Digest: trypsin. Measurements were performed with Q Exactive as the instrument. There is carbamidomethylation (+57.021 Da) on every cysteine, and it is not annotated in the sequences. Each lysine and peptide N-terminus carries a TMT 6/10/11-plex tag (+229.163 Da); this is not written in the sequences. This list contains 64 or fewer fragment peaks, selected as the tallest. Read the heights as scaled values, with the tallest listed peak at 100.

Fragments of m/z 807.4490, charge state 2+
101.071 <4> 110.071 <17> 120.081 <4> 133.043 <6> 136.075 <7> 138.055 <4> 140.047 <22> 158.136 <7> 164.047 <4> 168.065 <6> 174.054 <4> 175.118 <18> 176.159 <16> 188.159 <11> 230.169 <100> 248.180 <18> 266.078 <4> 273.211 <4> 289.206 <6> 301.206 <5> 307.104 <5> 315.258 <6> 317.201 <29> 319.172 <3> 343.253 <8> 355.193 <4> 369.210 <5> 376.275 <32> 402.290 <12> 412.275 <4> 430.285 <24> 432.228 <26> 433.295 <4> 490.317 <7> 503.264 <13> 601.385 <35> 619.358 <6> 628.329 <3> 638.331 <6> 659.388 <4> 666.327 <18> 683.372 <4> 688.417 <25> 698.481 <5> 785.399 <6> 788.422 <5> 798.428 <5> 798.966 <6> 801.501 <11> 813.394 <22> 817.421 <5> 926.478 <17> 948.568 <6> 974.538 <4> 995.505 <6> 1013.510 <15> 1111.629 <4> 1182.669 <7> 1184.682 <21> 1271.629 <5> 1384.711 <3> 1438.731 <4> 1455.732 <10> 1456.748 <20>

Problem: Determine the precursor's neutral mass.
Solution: (m/z − 1.00728) × 2 = 1612.883 Da.

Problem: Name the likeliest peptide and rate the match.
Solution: SDAYFLSPQK [almost certain, 99%]

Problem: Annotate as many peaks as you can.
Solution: 101.071: imm Q, 120.081: imm F, 136.075: imm Y, 230.169: cleaved tag, 289.206: a1, 317.201: b1, 376.275: y1, 432.228: b2, 503.264: b3, 601.385: y3, 638.331: a4, 666.327: b4, 688.417: y4, 785.399: a5, 801.501: y5, 813.394: b5, 926.478: b6, 948.568: y6, 995.505: b7-H2O, 1013.510: b7, 1111.629: y7, 1182.669: y8